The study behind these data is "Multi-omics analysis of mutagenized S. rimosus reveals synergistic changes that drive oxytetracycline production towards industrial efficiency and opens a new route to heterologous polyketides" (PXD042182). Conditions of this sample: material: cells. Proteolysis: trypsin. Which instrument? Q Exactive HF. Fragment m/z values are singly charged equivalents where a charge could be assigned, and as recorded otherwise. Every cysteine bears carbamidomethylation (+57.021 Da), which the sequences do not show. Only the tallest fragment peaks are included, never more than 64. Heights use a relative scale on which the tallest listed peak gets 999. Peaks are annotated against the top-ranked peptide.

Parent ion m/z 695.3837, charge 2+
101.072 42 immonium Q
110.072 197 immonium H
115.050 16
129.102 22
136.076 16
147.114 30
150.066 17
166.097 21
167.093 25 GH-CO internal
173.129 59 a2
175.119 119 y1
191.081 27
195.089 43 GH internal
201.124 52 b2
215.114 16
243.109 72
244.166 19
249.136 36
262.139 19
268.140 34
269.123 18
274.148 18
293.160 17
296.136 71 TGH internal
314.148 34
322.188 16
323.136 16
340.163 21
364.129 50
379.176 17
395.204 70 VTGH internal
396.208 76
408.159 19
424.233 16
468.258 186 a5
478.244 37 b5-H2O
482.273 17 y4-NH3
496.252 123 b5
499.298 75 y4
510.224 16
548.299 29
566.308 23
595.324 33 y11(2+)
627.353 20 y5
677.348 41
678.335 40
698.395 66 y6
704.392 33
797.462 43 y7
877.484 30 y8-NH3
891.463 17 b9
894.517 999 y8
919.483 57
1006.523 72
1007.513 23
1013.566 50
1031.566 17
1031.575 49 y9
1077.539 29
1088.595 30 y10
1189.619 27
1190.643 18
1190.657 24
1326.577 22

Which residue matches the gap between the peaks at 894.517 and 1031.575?
The residue mass of histidine (H) is 137.059, which matches the gap of 137.058.

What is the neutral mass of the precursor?
1388.753 Da, which is the difference m/z − 1.00728 multiplied by 2.

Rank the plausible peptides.
* TVTGHPVAQPQVR | 99%